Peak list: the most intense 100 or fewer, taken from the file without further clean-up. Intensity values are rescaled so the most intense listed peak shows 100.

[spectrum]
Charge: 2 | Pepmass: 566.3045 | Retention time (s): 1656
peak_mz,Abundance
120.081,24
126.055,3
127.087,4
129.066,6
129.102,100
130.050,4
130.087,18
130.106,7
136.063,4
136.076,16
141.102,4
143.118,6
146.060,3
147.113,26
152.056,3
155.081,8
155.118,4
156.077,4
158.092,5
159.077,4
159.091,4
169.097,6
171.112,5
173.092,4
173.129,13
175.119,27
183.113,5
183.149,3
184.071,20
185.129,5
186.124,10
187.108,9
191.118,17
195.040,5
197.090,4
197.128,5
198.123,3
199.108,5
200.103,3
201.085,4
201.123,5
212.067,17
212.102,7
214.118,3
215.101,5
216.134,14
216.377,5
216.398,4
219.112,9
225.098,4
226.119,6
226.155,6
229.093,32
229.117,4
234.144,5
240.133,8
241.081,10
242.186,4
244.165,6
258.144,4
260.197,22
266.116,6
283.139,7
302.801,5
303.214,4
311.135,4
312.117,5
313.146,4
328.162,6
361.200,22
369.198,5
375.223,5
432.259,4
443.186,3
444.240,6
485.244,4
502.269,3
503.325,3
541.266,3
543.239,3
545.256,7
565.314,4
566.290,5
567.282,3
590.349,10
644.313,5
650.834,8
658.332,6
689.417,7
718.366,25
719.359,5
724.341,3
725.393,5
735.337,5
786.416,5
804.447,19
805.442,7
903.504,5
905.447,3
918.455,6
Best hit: NNVDVSKDLK (secure, 99%)
Elemental formula: C47H82N14O18
Error: +1.1 ppm
Share of listed intensity explained: 34%
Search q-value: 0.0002
Protein match: Endoplasmic reticulum chaperone BiP (ALT_4418, A0AAN4PI41)
Measured neutral mass: 1130.594 Da
Peaks accounted for: 129.102 y1-H2O, 130.087 y1-NH3, 130.106 y1-H2O isotope, 147.113 y1, 212.067 b2-NH3, 229.093 b2, 242.186 y2-H2O, 260.197 y2, 311.135 b3-NH3, 328.162 b3, 375.223 y3, 443.186 b4, 590.349 y5, 689.417 y6, 804.447 y7, 903.504 y8

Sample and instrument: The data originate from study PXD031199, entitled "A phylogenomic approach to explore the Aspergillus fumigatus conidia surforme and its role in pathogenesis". Sample conditions: material: conidial surface peptides (trypsin shaving); medium: potato dextrose agar. The protein sample was treated with trypsin for digestion. Data were collected on Q Exactive HF.